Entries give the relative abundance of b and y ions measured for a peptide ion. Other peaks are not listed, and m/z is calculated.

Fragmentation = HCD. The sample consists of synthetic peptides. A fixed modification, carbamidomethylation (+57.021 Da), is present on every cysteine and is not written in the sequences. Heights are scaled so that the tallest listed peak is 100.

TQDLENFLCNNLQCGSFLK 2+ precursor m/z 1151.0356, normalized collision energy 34
345.1405 ... 100 <b3>
1340.6085 ... 82 <y11>
711.3494 ... 70 <y6>
1453.6926 ... 52 <y12>
230.1135 ... 44 <b2>
551.3188 ... 39 <y5>
1180.5779 ... 35 <y10>
952.4921 ... 34 <y8>
839.4080 ... 34 <y7>
1714.8040 ... 28 <y14>
260.1969 ... 23 <y2>
848.3785 ... 22 <b7>
147.1128 ... 20 <y1>
1066.5350 ... 20 <y9>
458.2245 ... 15 <b4>
494.2973 ... 14 <y4>
407.2653 ... 12 <y3>
1600.7610 ... 11 <y13>
587.2672 ... 9 <b5>

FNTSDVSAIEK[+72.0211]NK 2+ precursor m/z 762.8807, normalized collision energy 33
861.4677 ... 100 <y7>
262.1186 ... 63 <b2>
590.3144 ... 49 <y4>
1162.5950 ... 43 <y10>
1263.6427 ... 42 <y11>
461.2718 ... 39 <y3>
960.5360 ... 33 <y8>
774.4356 ... 32 <y6>
1075.5630 ... 32 <y9>
703.3985 ... 31 <y5>
261.1557 ... 22 <y2>
147.1128 ... 15 <y1>
363.1663 ... 14 <b3>
565.2253 ... 7 <b5>
1377.6857 ... 4 <y12>
450.1983 ... 3 <b4>
1064.4895 ... 2 <b10>
664.2937 ... 1 <b6>
689.3464 ... 1 <y12^2>

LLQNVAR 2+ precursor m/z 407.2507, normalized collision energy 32
587.3260 ... 100 <y5>
459.2674 ... 36 <y4>
700.4100 ... 25 <y6>
227.1754 ... 18 <b2>
175.1190 ... 14 <y1>
246.1561 ... 10 <y2>
345.2245 ... 7 <y3>
350.7086 ... 5 <y6^2>
294.1666 ... 5 <y5^2>
355.2340 ... 2 <b3>
230.1373 ... 1 <y4^2>
469.2769 ... 1 <b4>
568.3453 ... 1 <b5>

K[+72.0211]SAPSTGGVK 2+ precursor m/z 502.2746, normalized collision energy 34
645.3566 ... 100 <y7>
716.3937 ... 67 <y8>
803.4258 ... 66 <y9>
359.1925 ... 32 <b3>
288.1554 ... 27 <b2>
548.3038 ... 11 <y6>
147.1128 ... 10 <y1>
461.2718 ... 9 <y5>
360.2242 ... 9 <y4>
323.1819 ... 6 <y7^2>
303.2027 ... 4 <y3>
758.3679 ... 2 <b8>
246.1812 ... 1 <y2>

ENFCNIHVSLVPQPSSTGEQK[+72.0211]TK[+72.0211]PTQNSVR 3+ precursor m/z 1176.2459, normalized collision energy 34
801.4213 ... 100 <y7>
1102.5851 ... 31 <y9>
1001.5374 ... 21 <y8>
1302.7012 ... 15 <y10>
994.9978 ... 14 <y17^2>
175.1190 ... 12 <y1>
1430.7598 ... 9 <y11>
1048.9889 ... 7 <b19^2>
603.3209 ... 7 <y5>
475.2623 ... 7 <y4>
1616.8239 ... 4 <y13>
1107.5535 ... 4 <y19^2>
704.3686 ... 4 <y6>
1988.9883 ... 4 <y17>
361.2194 ... 4 <y3>
1431.7515 ... 3 <y25^2>
274.1874 ... 3 <y2>

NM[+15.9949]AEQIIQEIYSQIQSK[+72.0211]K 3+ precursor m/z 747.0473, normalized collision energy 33
703.3079 ... 100 <b6>
1053.5575 ... 99 <y8>
890.4942 ... 79 <y7>
434.2609 ... 58 <y3>
590.2239 ... 51 <b5>
562.3195 ... 41 <y4>
675.4036 ... 39 <y5>
1073.4932 ... 38 <b9>
816.3920 ... 37 <b7>
262.0856 ... 34 <b2>
1166.6416 ... 27 <y9>
347.2289 ... 22 <y2>
462.1653 ... 22 <b4>
147.1128 ... 20 <y1>
803.4622 ... 18 <y6>
1295.6842 ... 18 <y10>
333.1227 ... 17 <b3>
944.4506 ... 10 <b8>
1423.7427 ... 8 <y11>
1186.5773 ... 6 <b10>
989.5282 ... 5 <y16^2>
527.2824 ... 4 <y8^2>

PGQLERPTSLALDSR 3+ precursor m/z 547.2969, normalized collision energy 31
771.9153 ... 100 <y14^2>
262.1510 ... 92 <y2>
679.3754 ... 38 <y12^2>
155.0815 ... 27 <b2>
743.4046 ... 22 <y13^2>
283.1401 ... 20 <b3>
561.2991 ... 12 <y5>
175.1190 ... 12 <y1>
540.2958 ... 7 <b10^2>
558.3120 ... 7 <y10^2>
862.4629 ... 5 <y8>
674.3832 ... 5 <y6>
480.2614 ... 5 <y9^2>
281.1532 ... 5 <y5^2>
341.1876 ... 4 <b6^2>
389.7140 ... 4 <b7^2>
622.8333 ... 3 <y11^2>
377.1779 ... 3 <y3>
440.2378 ... 3 <b8^2>
490.2620 ... 2 <y4>
689.8699 ... 2 <b13^2>
396.2242 ... 2 <b4>
761.4152 ... 2 <y7>
483.7538 ... 2 <b9^2>
575.8144 ... 1 <b11^2>
681.3679 ... 1 <b6>

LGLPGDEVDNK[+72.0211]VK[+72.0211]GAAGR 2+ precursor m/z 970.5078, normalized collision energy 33
1387.7175 ... 100 <y12>
431.2361 ... 20 <y5>
175.1190 ... 19 <y1>
631.3522 ... 16 <y6>
1159.6066 ... 16 <y10>
1309.6635 ... 12 <b12>
171.1128 ... 11 <b2>
303.1775 ... 11 <y3>
730.4206 ... 10 <y7>
1044.5796 ... 8 <y9>
232.1404 ... 6 <y2>
828.9130 ... 5 <y15^2>
930.5367 ... 5 <y8>
1258.6750 ... 5 <y11>
682.3406 ... 5 <b7>
374.2146 ... 3 <y4>
284.1969 ... 3 <b3>

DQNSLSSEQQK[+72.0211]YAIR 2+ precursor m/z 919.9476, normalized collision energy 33
1281.6433 ... 100 <y10>
1194.6113 ... 43 <y9>
244.0928 ... 32 <b2>
175.1190 ... 28 <y1>
1394.7274 ... 23 <y11>
978.5367 ... 23 <y7>
522.3035 ... 20 <y4>
359.2401 ... 19 <y3>
1107.5793 ... 18 <y8>
1481.7594 ... 18 <y12>
445.1678 ... 14 <b4>
288.2030 ... 13 <y2>
850.4781 ... 13 <y6>
722.4196 ... 11 <y5>
1595.8024 ... 10 <y13>
358.1357 ... 10 <b3>

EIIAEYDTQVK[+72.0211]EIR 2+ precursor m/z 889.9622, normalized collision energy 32
243.1339 ... 100 <b2>
1223.6266 ... 71 <y9>
175.1190 ... 70 <y1>
1060.5634 ... 46 <y8>
1352.6692 ... 42 <y10>
356.2180 ... 35 <b3>
1423.7063 ... 32 <y11>
617.3617 ... 31 <y4>
945.5364 ... 28 <y7>
844.4887 ... 22 <y6>
288.2030 ... 20 <y2>
427.2551 ... 19 <b4>
716.4301 ... 17 <y5>
417.2456 ... 14 <y3>
825.4409 ... 9 <y13^2>
1536.7904 ... 9 <y12>
556.2977 ... 8 <b5>
768.8989 ... 3 <y12^2>
473.2718 ... 2 <y7^2>

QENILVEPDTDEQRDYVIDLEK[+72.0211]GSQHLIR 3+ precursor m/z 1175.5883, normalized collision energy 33
1350.1672 ... 100 <y22^2>
372.1514 ... 57 <b3>
1464.2227 ... 57 <y24^2>
1252.7008 ... 56 <y10>
258.1085 ... 49 <b2>
1244.1273 ... 46 <y20^2>
1136.0901 ... 40 <y18^2>
1520.7648 ... 37 <y25^2>
175.1190 ... 37 <y1>
1414.6885 ... 33 <y23^2>
485.2354 ... 33 <b4>
1010.5742 ... 19 <y8>
810.4581 ... 16 <y7>
1071.5687 ... 14 <y17^2>
1577.3068 ... 14 <y26^2>
288.2030 ... 13 <y2>
598.3195 ... 13 <b5>
697.3879 ... 13 <b6>
1634.3282 ... 12 <y27^2>
1301.6409 ... 11 <y21^2>
1367.7278 ... 11 <y11>
401.2871 ... 9 <y3>

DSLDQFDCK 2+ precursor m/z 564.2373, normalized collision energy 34
812.3243 ... 100 <y6>
307.1435 ... 94 <y2>
569.2388 ... 45 <y4>
422.1704 ... 38 <y3>
203.0663 ... 33 <b2>
147.1128 ... 27 <y1>
697.2974 ... 27 <y5>
925.4084 ... 23 <y7>
316.1503 ... 9 <b3>
431.1772 ... 5 <b4>

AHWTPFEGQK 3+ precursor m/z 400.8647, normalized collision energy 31
496.2303 ... 100 <b4>
461.2354 ... 95 <y4>
209.1033 ... 55 <b2>
332.1928 ... 52 <y3>
147.1128 ... 45 <y1>
608.3038 ... 29 <y5>
297.1452 ... 22 <b5^2>
395.1826 ... 21 <b3>
353.1819 ... 16 <y6^2>
705.3566 ... 12 <y6>
593.2831 ... 12 <b5>
740.3515 ... 11 <b6>
275.1714 ... 7 <y2>
435.2007 ... 4 <b7^2>
248.6188 ... 3 <b4^2>
231.1214 ... 1 <y4^2>
370.6794 ... 1 <b6^2>
304.6556 ... 1 <y5^2>
403.7058 ... 1 <y7^2>
463.7114 ... 1 <b8^2>
198.0949 ... 1 <b3^2>
992.4836 ... 1 <y8>

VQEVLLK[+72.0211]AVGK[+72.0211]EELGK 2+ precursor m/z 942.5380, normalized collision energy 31
357.1768 ... 100 <b3>
228.1343 ... 95 <b2>
832.4411 ... 63 <y7>
1002.5466 ... 52 <y9>
1202.6627 ... 46 <y10>
456.2453 ... 40 <b4>
931.5095 ... 39 <y8>
204.1343 ... 32 <y2>
1428.8308 ... 25 <y12>
1315.7467 ... 25 <y11>
775.4196 ... 23 <y6>
446.2609 ... 23 <y4>
317.2183 ... 22 <y3>
147.1128 ... 19 <y1>
569.3293 ... 15 <b5>
575.3035 ... 15 <y5>
953.5666 ... 9 <b8>
682.4134 ... 9 <b6>
655.3900 ... 7 <b11^2>
1656.9418 ... 6 <y14>
882.5295 ... 5 <b7>
1527.8993 ... 3 <y13>
869.4853 ... 3 <b15^2>
1567.8578 ... 2 <b13>
601.8350 ... 2 <y10^2>
1052.6350 ... 2 <b9>
828.9745 ... 2 <y14^2>
1309.7726 ... 1 <b11>
1438.8152 ... 1 <b12>
466.2584 ... 1 <y8^2>